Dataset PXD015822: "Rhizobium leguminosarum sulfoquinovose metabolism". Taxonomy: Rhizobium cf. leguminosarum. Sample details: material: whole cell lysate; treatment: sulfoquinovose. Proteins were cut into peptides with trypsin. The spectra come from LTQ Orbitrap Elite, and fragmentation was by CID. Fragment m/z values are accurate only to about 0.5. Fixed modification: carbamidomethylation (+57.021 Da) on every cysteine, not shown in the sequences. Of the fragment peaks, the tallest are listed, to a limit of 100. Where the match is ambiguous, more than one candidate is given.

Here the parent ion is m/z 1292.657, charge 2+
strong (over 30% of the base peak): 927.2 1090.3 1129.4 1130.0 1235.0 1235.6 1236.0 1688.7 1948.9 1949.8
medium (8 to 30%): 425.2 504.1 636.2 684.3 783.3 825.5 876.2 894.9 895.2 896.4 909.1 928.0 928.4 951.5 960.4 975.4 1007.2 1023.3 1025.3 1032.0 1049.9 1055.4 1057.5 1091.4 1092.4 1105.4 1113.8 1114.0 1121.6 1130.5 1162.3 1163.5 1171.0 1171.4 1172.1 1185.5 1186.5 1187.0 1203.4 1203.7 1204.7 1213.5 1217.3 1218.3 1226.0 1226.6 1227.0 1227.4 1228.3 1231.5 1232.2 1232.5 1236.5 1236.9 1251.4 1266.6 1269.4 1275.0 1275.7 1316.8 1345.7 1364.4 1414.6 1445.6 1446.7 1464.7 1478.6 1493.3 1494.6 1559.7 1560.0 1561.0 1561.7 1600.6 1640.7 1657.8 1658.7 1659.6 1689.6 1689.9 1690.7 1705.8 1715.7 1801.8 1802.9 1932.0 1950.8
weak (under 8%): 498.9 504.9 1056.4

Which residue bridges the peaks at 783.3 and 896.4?
The observed gap, 113.1, agrees with the residue mass of leucine or isoleucine (L/I), 113.1.

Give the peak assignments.
y8 927.2, y9 +Y 1090.3, y10 +L 1203.4, y12 +EI 1445.6, y13 +N 1559.7, y14 +E 1688.7, y15 +L 1801.8, y16 +F 1948.9, y19^2 +PVI 1130.0, y21^2 +PN 1235.6, b6 636.2, b7 +F 783.3, b8 +L 896.4, b9 +E 1025.3, b13 1494.6, b14 +Y 1657.8, y10-18 1185.5, b11-17 1251.4, b14-17 1640.7, b19^2 or b10-18 1121.6, y9 isotope 1091.4, y10-18 isotope 1186.5, y14 isotope 1689.6, y15 isotope 1802.9, y16 isotope 1949.8

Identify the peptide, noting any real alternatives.
DPNPVIFLENEILYGQHFDVPK [0.99]

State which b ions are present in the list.
b6, b7, b8, b9, b13 and b14.

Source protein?
Pyruvate dehydrogenase E1 component subunit beta (A4A59_03240, A0A154IES5, Rhizobium leguminosarum), residues 301 to 322; the same sequence is also encoded elsewhere (other genes: 16).

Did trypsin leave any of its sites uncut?
There are none.

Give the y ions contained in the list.
y8, y9, y10, y12, y13, y14, y15, y16, y19 and y21.